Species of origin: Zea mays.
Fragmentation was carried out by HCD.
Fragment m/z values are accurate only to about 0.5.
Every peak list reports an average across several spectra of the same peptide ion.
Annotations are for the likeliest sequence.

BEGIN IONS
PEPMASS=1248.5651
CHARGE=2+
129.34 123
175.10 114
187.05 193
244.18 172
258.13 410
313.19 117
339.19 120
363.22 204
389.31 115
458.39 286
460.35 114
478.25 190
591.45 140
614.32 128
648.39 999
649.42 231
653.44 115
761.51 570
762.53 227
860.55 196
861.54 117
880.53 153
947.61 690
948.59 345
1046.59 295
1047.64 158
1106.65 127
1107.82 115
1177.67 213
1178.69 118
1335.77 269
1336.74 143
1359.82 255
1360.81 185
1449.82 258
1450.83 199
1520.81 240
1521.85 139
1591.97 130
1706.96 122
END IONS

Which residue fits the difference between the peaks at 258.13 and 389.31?
The residue matching the gap of 131.18 is methionine (M), residue mass 131.04.

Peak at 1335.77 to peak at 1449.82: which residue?
The difference is 114.05, which corresponds to asparagine (N), residue mass 114.04.

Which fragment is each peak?
y3 +SEK 363.22
y4 +D 478.25
y5 +L 591.45
y6 +G 648.39
y7 +I 761.51
y8 +V 860.55
y9 +S 947.61
y10 +V 1046.59
y11 +M 1177.67
y13 +SA 1335.77
y14 +N 1449.82
y15 +A 1520.81
y16 +A 1591.97
y17 +D 1706.96
b2 +GE 187.05
b3 +A 258.13
b4 +M 389.31
y4-H2O 460.35
b6-H2O 614.32
y6+i 649.42
y7+i 762.53
y8+i 861.54
y9+i 948.59
y10+i 1047.64
y11+i 1178.69
y13+i 1336.74
y14+i 1450.83
y15+i 1521.85

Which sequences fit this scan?
GEAMQDASDAANSAMVSVIGLDSEK (99%)

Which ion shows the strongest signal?
m/z 648.39 is assigned as y6, that is, the last 6 residues (GLDSEK), charge 1+.

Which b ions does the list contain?
b2, b3 and b4.

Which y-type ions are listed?
y3, y4, y5, y6, y7, y8, y9, y10, y11, y13, y14, y15, y16 and y17.